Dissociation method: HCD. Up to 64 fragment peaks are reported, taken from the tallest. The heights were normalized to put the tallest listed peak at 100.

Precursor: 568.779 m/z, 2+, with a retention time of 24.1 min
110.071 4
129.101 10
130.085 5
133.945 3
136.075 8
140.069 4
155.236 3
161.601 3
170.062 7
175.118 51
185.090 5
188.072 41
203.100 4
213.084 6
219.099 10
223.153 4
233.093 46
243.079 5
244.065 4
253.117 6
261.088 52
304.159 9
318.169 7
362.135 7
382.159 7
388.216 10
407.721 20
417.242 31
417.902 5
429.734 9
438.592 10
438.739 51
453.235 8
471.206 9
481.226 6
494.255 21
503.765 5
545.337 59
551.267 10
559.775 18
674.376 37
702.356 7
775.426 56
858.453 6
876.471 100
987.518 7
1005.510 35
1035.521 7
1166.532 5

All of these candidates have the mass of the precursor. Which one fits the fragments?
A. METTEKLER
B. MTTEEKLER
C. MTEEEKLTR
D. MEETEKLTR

It's A: METTEKLER.

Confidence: near certain, 99%
Fragment annotation: 175.118: y1 +R | 304.159: y2 +E | 417.242: y3 +L | 545.337: y4 +K | 674.376: y5 +E | 775.426: y6 +T | 388.216: y6++ | 876.471: y7 +T | 438.739: y7++ | 1005.510: y8 +E | 261.088: b2 +ME | 362.135: b3 +T | 858.453: y7-H2O | 429.734: y7-H2O++ | 494.255: y8-H2O++ | 243.079: b2-H2O | 233.093: a2 | 559.775: precursor-H2O++ | 185.090: internal TT-H2O | 203.100: internal TT